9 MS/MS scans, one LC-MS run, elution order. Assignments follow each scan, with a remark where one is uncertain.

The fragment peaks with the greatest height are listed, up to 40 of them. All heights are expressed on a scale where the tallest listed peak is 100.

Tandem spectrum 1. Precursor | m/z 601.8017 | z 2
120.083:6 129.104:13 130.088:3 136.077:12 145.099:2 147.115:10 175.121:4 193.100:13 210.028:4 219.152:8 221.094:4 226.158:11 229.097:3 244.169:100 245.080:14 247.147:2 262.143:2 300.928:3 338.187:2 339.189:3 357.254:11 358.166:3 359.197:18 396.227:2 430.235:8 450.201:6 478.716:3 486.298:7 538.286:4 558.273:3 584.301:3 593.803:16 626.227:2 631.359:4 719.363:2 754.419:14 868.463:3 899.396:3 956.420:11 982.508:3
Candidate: GYNNPNLAPDK (high)
Matched intensity: 30%
Labelled peaks:
y1-H2O: 129.104
y1-NH3: 130.088
imm Y: 136.077
y1: 147.115
a2: 193.100
b2: 221.094
y2: 262.143
y3: 359.197
internal PNLA: 396.227
y4: 430.235
y7: 754.419
y8: 868.463
y9: 982.508

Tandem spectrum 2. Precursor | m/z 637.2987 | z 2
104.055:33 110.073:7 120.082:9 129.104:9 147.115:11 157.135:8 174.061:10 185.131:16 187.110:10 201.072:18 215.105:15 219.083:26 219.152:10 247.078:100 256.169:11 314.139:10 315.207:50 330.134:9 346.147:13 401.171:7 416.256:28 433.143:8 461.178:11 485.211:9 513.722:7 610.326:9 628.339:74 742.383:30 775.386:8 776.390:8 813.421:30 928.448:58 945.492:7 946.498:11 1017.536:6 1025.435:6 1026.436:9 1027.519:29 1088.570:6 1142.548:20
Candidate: MDVDANPDTPAK (high)
Matched intensity: 77%
Labelled peaks:
imm M: 104.055
y1-H2O: 129.104
y1: 147.115
internal DV-CO: 187.110
internal DV: 215.105
a2: 219.083
b2: 247.078
internal PDT: 314.139
y3: 315.207
internal DVD: 330.134
b3: 346.147
internal DVDA: 401.171
y4: 416.256
b4: 461.178
y6-H2O: 610.326
y6: 628.339
y7: 742.383
y8: 813.421
y9: 928.448
y10: 1027.519
y11: 1142.548

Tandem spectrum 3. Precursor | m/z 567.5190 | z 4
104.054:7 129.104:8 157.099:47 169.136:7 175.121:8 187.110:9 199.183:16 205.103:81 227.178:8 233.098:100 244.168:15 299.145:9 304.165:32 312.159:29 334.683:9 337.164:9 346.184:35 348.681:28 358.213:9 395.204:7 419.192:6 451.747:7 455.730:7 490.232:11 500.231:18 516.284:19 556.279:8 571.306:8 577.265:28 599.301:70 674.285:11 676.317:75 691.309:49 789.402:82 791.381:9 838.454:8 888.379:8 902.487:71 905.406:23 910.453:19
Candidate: KSEPNMNDERELSAEEFNK (low)
Labelled peaks:
imm M: 104.054
b5: 556.279
y11++: 676.317

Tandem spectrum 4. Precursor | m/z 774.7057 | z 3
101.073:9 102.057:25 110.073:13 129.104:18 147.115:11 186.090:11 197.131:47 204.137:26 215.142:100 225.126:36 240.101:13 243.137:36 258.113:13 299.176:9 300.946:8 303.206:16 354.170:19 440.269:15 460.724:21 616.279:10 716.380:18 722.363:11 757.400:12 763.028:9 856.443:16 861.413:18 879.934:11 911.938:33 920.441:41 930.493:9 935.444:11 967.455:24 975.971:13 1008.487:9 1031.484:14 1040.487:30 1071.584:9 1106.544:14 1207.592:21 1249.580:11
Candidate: ELEQTYDHVTSVGM(ox)FEHVGK (high)
Matched intensity: 82%
Labelled peaks:
imm Q: 101.073
a1: 102.057
imm H: 110.073
y1-H2O: 129.104
y1: 147.115
y2: 204.137
a2: 215.142
b2-H2O: 225.126
internal EQ-H2O: 240.101
b2: 243.137
internal EQ: 258.113
y3: 303.206
b3-H2O: 354.170
y4: 440.269
y8++: 460.724
y6: 716.380
y13++: 722.363
y8-CH4SO: 856.443
y15++: 861.413
y16-CH4SO++: 879.934
y16++: 911.938
y8: 920.441
y17-NH3++: 967.455
y17++: 975.971
y18-CH4SO++: 1008.487
y18-H2O++: 1031.484
y18++: 1040.487
y10: 1106.544
y11: 1207.592

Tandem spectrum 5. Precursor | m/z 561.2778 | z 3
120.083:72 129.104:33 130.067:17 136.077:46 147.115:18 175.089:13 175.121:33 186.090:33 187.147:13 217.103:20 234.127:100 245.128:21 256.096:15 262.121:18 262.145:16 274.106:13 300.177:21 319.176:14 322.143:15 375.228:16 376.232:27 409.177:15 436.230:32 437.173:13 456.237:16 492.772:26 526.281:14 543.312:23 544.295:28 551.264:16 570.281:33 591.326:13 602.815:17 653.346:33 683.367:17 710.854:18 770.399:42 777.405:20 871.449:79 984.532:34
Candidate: NFDTGYITSINHSGR (high)
Matched intensity: 65%
Labelled peaks:
imm F: 120.083
imm Y: 136.077
y1: 175.121
a2: 234.127
internal DTG-H2O: 256.096
b2: 262.121
internal DTG: 274.106
y3: 319.176
internal TGY: 322.143
y8++: 436.230
internal DTGY: 437.173
y4: 456.237
y9++: 492.772
y5: 570.281
y11++: 602.815
y12++: 653.346
y6: 683.367
y13++: 710.854
y7: 770.399
y8: 871.449
y9: 984.532

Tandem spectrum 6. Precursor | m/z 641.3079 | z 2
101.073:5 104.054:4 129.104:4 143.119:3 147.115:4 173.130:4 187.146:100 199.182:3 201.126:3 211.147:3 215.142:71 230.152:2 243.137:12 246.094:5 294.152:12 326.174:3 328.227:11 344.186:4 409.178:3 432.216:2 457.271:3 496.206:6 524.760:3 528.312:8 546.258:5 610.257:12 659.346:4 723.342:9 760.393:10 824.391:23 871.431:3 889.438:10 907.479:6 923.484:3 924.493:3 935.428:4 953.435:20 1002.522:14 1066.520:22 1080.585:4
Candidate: MNEPNSLWYK (fairly high)
Matched intensity: 5%
Labelled peaks:
imm M: 104.054
y1-H2O: 129.104
y1: 147.115
b2: 246.094
y7: 907.479

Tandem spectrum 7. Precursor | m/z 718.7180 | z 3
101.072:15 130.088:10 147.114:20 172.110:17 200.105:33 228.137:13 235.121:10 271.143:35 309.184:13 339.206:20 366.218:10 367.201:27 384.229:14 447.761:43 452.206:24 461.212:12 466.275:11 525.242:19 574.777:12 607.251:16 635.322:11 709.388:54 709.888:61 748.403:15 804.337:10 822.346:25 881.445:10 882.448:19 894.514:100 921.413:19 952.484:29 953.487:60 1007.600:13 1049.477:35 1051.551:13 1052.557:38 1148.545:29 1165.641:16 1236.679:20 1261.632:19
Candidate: RGDYNGGTVQVIPHITDAIK (low)
Labelled peaks:
imm Q: 101.072
y1-NH3: 130.088
y1: 147.114
y8++: 447.761
b9-NH3++: 452.206
b8-NH3: 804.337
y8: 894.514
y9: 1007.600

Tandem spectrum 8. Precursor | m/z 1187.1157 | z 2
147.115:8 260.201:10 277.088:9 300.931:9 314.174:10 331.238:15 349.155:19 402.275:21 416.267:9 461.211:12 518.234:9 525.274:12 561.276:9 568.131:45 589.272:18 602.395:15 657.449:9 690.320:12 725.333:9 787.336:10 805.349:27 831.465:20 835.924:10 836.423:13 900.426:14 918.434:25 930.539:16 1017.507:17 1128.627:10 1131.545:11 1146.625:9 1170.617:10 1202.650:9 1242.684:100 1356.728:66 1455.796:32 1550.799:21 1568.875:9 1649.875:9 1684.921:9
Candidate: ALEM(ox)GATDIVNPSQVNDTVAAIK (high)
Matched intensity: 72%
Labelled peaks:
y1: 147.115
y2: 260.201
internal EM(ox): 277.088
b3: 314.174
y3: 331.238
y4: 402.275
b4: 461.211
b5: 518.234
b6-CH4SO: 525.274
a6: 561.276
b6: 589.272
y6: 602.395
b7: 690.320
b8-H2O: 787.336
b8: 805.349
y8: 831.465
b9-H2O: 900.426
b9: 918.434
y9: 930.539
b10: 1017.507
b11: 1131.545
y12: 1242.684
y13: 1356.728
y14: 1455.796
y15: 1568.875

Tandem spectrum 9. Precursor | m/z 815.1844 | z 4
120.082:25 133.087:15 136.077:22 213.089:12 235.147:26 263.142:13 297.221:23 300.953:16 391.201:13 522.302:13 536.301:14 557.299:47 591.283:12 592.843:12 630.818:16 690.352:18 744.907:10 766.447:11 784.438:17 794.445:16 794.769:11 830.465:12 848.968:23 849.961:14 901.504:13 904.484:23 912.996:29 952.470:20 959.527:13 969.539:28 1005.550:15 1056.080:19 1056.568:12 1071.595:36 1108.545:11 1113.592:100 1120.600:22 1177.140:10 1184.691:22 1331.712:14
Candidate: YVQEAVSEIETAIQELELQHIDVYGRPK (fairly high)
Matched intensity: 28%
Labelled peaks:
imm Y: 136.077
a2: 235.147
b2: 263.142
b3: 391.201
b5: 591.283
b6: 690.352
y13++: 784.438
y14++: 848.968
y15-NH3++: 904.484
y15++: 912.996
y16++: 969.539

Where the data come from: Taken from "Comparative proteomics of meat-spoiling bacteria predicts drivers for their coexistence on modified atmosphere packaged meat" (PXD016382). The sample: material: bacterial cells; medium: meat simulation medium; time: exponential growth phase. The digestion used trypsin. Which instrument and fragmentation? Q Exactive HF-X and HCD.